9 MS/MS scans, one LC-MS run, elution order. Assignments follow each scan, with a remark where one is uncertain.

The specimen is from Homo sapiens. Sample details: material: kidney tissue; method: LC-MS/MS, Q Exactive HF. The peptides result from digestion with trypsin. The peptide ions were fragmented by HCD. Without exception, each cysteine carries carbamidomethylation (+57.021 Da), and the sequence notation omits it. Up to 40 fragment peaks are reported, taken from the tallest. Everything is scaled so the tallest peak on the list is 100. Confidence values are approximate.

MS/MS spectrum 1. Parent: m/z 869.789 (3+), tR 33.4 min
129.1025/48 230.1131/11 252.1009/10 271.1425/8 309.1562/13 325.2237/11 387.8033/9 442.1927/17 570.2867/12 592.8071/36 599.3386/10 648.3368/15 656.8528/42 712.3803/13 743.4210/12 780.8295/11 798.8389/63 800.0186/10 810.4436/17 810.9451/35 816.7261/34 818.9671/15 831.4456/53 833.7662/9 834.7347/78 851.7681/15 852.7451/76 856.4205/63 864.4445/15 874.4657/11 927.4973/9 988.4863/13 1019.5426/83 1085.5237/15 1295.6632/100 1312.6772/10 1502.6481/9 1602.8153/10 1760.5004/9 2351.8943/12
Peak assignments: 230.11 = int TQ; 325.22 = int PVK; 442.19 = b4; 570.29 = b5; 592.81 = b11++; 648.34 = y13++; 656.85 = b12++; 712.38 = y14++; 810.44 = y16++; 831.45 = y24+++; 856.42 = y8; 927.50 = y18++; 988.49 = b9; 1019.54 = y20++; 1085.52 = b10; 1295.66 = y13
First choice: DPTQKPSPHPVKPLSAAPVEGSPDR, probability 0.90

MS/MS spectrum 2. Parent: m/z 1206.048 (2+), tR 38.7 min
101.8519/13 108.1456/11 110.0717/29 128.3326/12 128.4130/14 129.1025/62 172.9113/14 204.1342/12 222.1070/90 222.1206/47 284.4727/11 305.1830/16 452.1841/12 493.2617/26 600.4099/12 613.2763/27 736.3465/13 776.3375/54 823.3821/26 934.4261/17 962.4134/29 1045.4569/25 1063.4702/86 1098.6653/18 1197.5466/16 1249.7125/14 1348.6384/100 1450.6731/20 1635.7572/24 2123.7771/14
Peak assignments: 110.07 = imm H; 129.10 = y1-H2O; 204.13 = y2; 305.18 = y3; 493.26 = y5; 613.28 = b5; 736.35 = y7; 776.34 = b6; 823.38 = y8; 934.43 = a7; 962.41 = b7; 1045.46 = b8-H2O; 1063.47 = b8; 1197.55 = prec-NH3++; 1348.64 = y13; 1635.76 = y15
First choice: KMSEHYWTPQSNVSNETSTGK, probability 0.90

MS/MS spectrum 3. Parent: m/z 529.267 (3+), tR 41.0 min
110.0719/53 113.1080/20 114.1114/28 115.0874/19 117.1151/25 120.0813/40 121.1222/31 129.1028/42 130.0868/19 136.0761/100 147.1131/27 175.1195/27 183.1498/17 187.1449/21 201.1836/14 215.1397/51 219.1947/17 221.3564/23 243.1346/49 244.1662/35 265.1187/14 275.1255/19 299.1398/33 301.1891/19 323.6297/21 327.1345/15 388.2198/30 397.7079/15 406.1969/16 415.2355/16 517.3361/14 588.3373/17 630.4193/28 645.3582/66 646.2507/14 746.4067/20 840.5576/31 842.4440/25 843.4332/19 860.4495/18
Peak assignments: 129.10 = y1-H2O; 130.09 = y1-NH3; 136.08 = imm Y; 147.11 = y1; 215.14 = a2; 243.13 = b2; 244.17 = y2; 299.14 = int YY-CO; 301.19 = y3; 327.13 = int YY; 388.22 = y4; 406.20 = b3; 588.34 = y6; 645.36 = y7; 746.41 = y8
First choice: IEYYRN[Deamidated]TGSISGPK, probability 0.70; else IEYYR[Deamidated]NTGSISGPK, probability 0.25
The peaks do not settle the modification site.

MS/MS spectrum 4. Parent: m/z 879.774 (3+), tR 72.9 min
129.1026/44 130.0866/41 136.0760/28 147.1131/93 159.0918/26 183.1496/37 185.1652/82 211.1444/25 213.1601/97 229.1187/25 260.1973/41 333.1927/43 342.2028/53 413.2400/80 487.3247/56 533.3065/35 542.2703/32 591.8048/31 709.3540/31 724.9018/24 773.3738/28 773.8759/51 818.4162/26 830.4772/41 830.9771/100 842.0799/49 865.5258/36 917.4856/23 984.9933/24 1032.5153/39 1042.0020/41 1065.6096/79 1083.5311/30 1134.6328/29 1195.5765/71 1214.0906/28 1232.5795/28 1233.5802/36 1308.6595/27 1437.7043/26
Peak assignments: 129.10 = y1-H2O; 130.09 = y1-NH3; 136.08 = imm Y; 147.11 = y1; 159.09 = imm W; 183.15 = a2; 211.14 = b2; 333.19 = y2; 342.20 = int VEI; 709.35 = b8-H2O; 818.42 = y6; 842.08 = y23+++; 917.49 = y7; 1032.52 = y8; 1042.00 = y18++; 1083.53 = b12-H2O; 1195.58 = y9; 1214.09 = y22++; 1308.66 = y10; 1437.70 = y11
First choice: LPSGTVDGSSVTVEIYDVNKNEWK, probability 0.90

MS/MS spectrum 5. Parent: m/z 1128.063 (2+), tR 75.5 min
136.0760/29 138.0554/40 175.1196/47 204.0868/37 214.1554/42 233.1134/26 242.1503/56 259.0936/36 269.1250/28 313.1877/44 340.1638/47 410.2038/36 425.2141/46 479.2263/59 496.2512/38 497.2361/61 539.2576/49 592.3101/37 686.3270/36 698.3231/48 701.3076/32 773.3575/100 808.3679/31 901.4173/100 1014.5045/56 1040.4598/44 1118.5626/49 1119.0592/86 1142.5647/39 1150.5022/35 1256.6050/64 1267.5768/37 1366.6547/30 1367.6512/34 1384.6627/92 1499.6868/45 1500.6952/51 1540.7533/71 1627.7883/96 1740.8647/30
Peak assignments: 136.08 = imm Y; 175.12 = y1; 214.16 = a2; 242.15 = b2; 313.19 = b3; 410.20 = b4-NH3; 425.21 = y3; 496.25 = b5-H2O; 497.24 = b5-NH3; 539.26 = y4; 686.33 = y5; 773.36 = y6; 901.42 = y7; 1014.50 = y8; 1118.56 = prec-H2O++; 1119.06 = prec-NH3++; 1142.56 = y9; 1256.61 = y10; 1366.65 = y11-H2O; 1367.65 = y11-H2O iso1; 1384.66 = y11; 1540.75 = y13; 1627.79 = y14; 1740.86 = y15
First choice: QLANSLSGVQNQLQSFNSYR isolated at M+1, probability 0.90

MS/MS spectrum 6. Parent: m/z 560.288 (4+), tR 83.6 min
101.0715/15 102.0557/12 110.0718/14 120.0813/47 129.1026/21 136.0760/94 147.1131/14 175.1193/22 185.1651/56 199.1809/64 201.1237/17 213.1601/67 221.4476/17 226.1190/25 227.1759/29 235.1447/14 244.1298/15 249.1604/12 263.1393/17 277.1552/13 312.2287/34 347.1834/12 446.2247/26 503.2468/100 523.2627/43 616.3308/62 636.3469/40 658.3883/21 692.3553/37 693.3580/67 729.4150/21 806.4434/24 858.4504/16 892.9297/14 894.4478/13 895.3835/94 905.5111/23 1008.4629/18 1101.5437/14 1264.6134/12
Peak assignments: 101.07 = imm Q; 102.06 = imm E; 129.10 = y1-H2O; 136.08 = imm Y; 147.11 = y1; 226.12 = b3-H2O; 244.13 = b3; 446.22 = y4; 503.25 = y5; 616.33 = y6; 729.42 = y7; 858.45 = y8; 1101.54 = y10; 1264.61 = y11
First choice: GSVAGGAVYLVYDQELLGPSDK, probability 0.90

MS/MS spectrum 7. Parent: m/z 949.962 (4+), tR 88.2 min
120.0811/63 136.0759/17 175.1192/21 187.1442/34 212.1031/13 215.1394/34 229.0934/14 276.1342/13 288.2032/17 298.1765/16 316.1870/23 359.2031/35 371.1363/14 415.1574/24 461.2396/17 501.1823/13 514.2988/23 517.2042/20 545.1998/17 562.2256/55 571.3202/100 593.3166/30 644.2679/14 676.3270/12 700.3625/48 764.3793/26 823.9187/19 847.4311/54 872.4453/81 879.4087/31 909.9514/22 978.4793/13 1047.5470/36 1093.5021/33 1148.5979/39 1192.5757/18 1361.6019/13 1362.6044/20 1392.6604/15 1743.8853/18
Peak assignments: 120.08 = imm F; 175.12 = y1; 212.10 = int NP; 229.09 = int NN; 359.20 = y3; 415.16 = b4; 545.20 = b5-NH3; 562.23 = b5; 593.32 = y5; 644.27 = b6-NH3; 764.38 = y7; 823.92 = y15++; 872.45 = y16++; 879.41 = y8; 978.48 = y9; 1093.50 = y10; 1192.58 = y11; 1743.89 = y16
First choice: DANNFVLDEQTQQAPHLMPPPFLVDVDGNPHPSR isolated at M+1, probability 0.90

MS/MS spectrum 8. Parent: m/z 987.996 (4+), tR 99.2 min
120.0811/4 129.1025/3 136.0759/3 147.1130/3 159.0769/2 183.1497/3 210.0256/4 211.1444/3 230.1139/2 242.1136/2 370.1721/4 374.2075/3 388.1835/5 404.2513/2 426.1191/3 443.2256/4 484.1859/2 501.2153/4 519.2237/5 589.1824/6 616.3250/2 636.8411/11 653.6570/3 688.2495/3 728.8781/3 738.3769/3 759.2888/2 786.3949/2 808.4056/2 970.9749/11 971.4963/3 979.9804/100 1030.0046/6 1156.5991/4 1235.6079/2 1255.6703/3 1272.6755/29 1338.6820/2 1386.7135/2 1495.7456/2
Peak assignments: 120.08 = imm F; 129.10 = y1-H2O; 136.08 = imm Y; 147.11 = y1; 159.08 = b2; 242.11 = b3-H2O; 370.17 = b4-H2O; 374.21 = int PIY; 388.18 = b4; 501.22 = b5-H2O; 519.22 = b5; 636.84 = y11++; 1272.68 = y11
First choice: TGTQMPIYVTGITNHQNPFSFGNAVPGLTFHWSVTK isolated at M+1, probability 0.60

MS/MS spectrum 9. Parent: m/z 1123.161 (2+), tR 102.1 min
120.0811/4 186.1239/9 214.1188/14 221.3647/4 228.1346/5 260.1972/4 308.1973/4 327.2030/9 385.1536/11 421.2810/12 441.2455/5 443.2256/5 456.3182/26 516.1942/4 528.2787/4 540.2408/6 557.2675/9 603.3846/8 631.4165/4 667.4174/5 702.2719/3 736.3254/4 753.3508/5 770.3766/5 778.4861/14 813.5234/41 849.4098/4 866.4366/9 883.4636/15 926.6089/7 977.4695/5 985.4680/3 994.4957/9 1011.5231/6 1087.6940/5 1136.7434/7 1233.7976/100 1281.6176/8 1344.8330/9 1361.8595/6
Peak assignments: 120.08 = imm F; 186.12 = a2; 214.12 = b2; 228.13 = int LN; 260.20 = y2; 308.20 = int PPI; 327.20 = b3; 421.28 = int PPII; 441.25 = b4; 443.23 = int LNSQ; 456.32 = y4; 528.28 = b5; 603.38 = y5; 631.42 = int PPIIPL; 667.42 = int PLFPVI; 753.35 = b7-NH3; 770.38 = b7; 813.52 = y7; 866.44 = b8-NH3; 883.46 = b8; 926.61 = y8; 994.50 = b9-NH3; 1011.52 = b9; 1136.74 = y10; 1233.80 = y11; 1344.83 = y12-NH3; 1361.86 = y12
First choice: NVLNSQNLQPPIIPLFPVIK isolated at M+1, probability 0.90